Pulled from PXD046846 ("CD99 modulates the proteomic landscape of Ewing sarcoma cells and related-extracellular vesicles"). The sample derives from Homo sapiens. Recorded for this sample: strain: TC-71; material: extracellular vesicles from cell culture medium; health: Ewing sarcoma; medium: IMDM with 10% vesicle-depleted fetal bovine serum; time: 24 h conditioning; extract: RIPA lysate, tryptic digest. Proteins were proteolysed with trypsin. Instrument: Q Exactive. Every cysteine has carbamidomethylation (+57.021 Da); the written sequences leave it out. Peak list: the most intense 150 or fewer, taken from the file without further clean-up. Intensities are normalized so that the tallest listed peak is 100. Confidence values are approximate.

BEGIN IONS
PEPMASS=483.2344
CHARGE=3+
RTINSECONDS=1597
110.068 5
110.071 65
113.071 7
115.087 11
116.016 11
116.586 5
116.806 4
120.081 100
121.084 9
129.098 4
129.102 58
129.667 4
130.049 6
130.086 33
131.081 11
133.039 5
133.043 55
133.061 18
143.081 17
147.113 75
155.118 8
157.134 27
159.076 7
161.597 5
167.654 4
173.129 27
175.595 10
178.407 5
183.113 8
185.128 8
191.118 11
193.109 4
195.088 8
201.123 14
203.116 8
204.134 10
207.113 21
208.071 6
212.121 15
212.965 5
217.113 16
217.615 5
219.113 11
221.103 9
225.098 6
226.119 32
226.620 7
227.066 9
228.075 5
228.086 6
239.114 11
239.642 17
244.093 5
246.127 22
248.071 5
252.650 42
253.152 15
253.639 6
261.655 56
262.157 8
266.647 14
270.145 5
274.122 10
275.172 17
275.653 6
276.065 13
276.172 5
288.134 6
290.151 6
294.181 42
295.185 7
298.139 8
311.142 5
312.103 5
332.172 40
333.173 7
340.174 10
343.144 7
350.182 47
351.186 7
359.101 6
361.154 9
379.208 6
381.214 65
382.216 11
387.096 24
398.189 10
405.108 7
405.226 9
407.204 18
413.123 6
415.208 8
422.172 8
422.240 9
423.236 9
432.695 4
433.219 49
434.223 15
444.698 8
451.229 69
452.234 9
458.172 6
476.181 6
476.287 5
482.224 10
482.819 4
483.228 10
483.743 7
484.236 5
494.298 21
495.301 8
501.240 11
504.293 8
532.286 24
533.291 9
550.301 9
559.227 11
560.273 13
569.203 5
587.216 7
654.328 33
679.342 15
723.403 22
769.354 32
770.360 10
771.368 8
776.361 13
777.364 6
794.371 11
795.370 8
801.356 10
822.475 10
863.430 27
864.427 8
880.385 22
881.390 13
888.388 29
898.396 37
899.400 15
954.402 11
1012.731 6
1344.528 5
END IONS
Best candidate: [Delta:H(2)C(2)]-VSHTVEDCLSFK - 90%
PTMs: an acetaldehyde adduct on the N-terminus
Mass error: +0.0 ppm
Cleavages seen: 9 of 11
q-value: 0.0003
Source protein: Complement C3 (C3, Q2UVX4)
Protein positions: 1449-1460
Organism: Bos taurus
Fragment assignments: 147.113 [y1], 294.181 [y2], 381.214 [y3], 494.298 [y4], 654.328 [y5], 769.354 [y6], 898.396 [y7], 350.182 [b3], 175.595 [b3++], 451.229 [b4], 226.119 [b4++], 550.301 [b5], 275.653 [b5++], 679.342 [b6], 340.174 [b6++], 794.371 [b7], 954.402 [b8], 129.102 [y1-H2O], 130.086 [y1-NH3], 276.172 [y2-H2O], 476.287 [y4-H2O], 880.385 [y7-H2O], 332.172 [b3-H2O], 433.219 [b4-H2O], 217.113 [b4-H2O++], 532.286 [b5-H2O], 266.647 [b5-H2O++], 776.361 [b7-H2O], 185.128 [a2], 423.236 [a4], 173.129 [internal-TV-CO], 183.113 [internal-TV-H2O], 201.123 [internal-TV], 221.103 [internal-HT-H2O], 225.098 [internal-SH], 239.114 [internal-HT], 246.127 [internal-CL-CO], 248.071 [internal-DC-CO], 274.122 [internal-CL], 276.065 [internal-DC], 343.144 [internal-CLS-H2O], 361.154 [internal-CLS], 387.096 [internal-EDC-H2O], 405.108 [internal-EDC], 476.181 [internal-DCLS], 110.071 [imm. H], 120.081 [imm. F], 133.043 [imm. C(cam)], 121.084 [imm. F 13C], 217.615 [b4-H2O++ 13C], 226.620 [b4++ 13C], 295.185 [y2 13C], 333.173 [b3-H2O 13C], 351.186 [b3 13C], 382.216 [y3 13C], 434.223 [b4-H2O 13C], 452.234 [b4 13C], 495.301 [y4 13C], 533.291 [b5-H2O 13C], 770.360 [y6 13C], 771.368 [y6 13C2], 777.364 [b7-H2O 13C], 795.370 [b7 13C], 881.390 [y7-H2O 13C], 899.400 [y7 13C]